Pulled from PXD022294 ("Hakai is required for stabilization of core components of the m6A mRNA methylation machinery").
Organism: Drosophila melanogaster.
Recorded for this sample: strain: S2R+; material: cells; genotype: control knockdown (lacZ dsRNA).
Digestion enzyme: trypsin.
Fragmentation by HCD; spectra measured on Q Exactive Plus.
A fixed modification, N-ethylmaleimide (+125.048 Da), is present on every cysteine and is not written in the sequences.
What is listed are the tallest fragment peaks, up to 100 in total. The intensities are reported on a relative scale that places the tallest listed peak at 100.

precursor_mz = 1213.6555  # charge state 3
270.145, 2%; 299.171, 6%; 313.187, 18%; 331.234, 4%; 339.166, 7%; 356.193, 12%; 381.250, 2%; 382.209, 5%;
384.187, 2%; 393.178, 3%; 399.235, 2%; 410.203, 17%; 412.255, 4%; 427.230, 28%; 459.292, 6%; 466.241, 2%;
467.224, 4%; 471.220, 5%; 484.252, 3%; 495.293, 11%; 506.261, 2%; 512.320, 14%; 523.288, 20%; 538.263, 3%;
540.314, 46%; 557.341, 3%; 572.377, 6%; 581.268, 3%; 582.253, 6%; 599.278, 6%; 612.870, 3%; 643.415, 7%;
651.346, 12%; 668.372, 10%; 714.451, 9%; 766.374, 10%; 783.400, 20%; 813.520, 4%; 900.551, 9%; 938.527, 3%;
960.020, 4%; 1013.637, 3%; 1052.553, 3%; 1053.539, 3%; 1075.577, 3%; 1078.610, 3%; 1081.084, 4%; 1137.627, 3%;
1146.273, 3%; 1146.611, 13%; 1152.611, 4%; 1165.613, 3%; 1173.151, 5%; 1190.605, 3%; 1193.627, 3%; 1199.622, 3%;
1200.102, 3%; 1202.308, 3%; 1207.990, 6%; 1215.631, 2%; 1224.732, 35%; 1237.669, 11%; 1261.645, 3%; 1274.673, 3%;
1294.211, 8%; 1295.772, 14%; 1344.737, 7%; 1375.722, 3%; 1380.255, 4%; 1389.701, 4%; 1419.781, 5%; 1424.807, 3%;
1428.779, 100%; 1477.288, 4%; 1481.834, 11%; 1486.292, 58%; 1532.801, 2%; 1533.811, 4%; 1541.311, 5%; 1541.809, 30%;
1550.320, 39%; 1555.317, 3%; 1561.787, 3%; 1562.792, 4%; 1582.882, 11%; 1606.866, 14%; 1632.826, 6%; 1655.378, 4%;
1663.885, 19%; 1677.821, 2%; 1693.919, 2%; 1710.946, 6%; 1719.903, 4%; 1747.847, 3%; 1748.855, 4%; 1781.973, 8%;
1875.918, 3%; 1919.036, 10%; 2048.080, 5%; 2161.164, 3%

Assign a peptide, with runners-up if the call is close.
ALQNLQDPATIEALLEHAQTGEAPNLSVAALQALK
Confidence: 99%
Other possibilities: none in contention

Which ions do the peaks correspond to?
1428.78 is y28++, 1486.29 is y29++, 540.31 is b5+, 1550.32 is y30++, 1224.73 is y12+, 1541.81 is y30-NH3++, 427.23 is b4+, 523.29 is b5-NH3+, 783.40 is b7+, 1663.89 is y32++, 313.19 is b3+, 410.20 is b4-NH3+, 1606.87 is y31++, 1295.77 is y13+, 512.32 is a5+, 651.35 is b6-NH3+, 356.19 is internal LQN, 1481.83 is y15+, 1237.67 is y24++, 1582.88 is y16+, 668.37 is b6+, 1919.04 is y19+, 766.37 is b7-NH3+, 714.45 is y7+, 900.55 is y9+, 1781.97 is y18+, 1294.21 is y25++, 643.42 is y6+, 1344.74 is y26++, 459.29 is y4+, 572.38 is y5+, 1710.95 is y17+, 471.22 is internal NLQD, 1173.15 is y23++, 1541.31 is y30-H2O++, 1419.78 is y28-H2O++, 2048.08 is y20+, 1655.38 is y32-NH3++, 813.52 is y8+, 960.02 is y19++, 1380.26 is y27++, 1081.08 is y21++, 331.23 is y3+, 1477.29 is y29-H2O++, 1137.63 is y22++, 612.87 is y12++, 2161.16 is y21+, 1424.81 is y14+, 484.25 is internal QNLQ, 1013.64 is y10+, 1165.61 is b11+, 1693.92 is y17-NH3+, 399.24 is a4+, 270.15 is internal PAT

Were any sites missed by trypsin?
The peptide contains none.

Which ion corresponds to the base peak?
The peak at m/z 1428.779 belongs to y28++, i.e. the last 28 residues (PATIEALLEHAQTGEAPNLSVAALQALK), charge 2+.

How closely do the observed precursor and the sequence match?
The mass error is +3.6 ppm, as the calculated m/z is 1213.6511.

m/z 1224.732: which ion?
m/z: 1224.732 | Ion: y12+ | Description: the last 12 residues (PNLSVAALQALK), charge 1+